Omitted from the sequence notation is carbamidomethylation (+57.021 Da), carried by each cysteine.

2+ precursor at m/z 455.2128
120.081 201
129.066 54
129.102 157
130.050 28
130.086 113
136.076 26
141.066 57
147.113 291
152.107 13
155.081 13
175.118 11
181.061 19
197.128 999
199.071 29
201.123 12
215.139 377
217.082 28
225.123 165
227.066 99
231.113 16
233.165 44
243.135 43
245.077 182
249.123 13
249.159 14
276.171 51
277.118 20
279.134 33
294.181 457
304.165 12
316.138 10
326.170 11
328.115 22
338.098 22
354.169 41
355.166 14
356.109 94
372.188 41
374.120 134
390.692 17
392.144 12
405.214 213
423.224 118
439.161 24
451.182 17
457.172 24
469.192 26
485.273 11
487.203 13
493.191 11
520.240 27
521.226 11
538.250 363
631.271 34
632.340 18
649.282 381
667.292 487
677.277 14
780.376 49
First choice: ELEDEFK - secure
Molecular formula: C40H60N8O16; Precursor mass error: -1.8 ppm; Intensity explained: 72%; Neutral mass: 908.411 Da; Residues whose order the peaks leave open: none
Assigned peaks:
120.081,imm(F)
129.102,y1-H2O
130.086,y1-NH3
147.113,y1
215.139,a2
217.082,ED-CO internal
225.123,b2-H2O
227.066,ED-H2O internal
243.135,b2
245.077,ED internal
249.123,EF-CO internal
276.171,y2-H2O
277.118,EF internal
294.181,y2
354.169,b3-H2O
356.109,EDE-H2O internal
374.120,EDE internal
390.692,y6++
392.144,DEF internal
405.214,y3-H2O
423.224,y3
469.192,b4-H2O
487.203,b4
520.240,y4-H2O
521.226,y4-NH3
538.250,y4
649.282,y5-H2O
667.292,y5
780.376,y6

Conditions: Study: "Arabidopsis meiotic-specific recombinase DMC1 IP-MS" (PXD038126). This sample is of Arabidopsis thaliana origin. Recorded for this sample: treatment: anti-FLAG immunoprecipitation. The protein sample was treated with trypsin for digestion. Fragmentation by HCD; spectra measured on Orbitrap Fusion Lumos.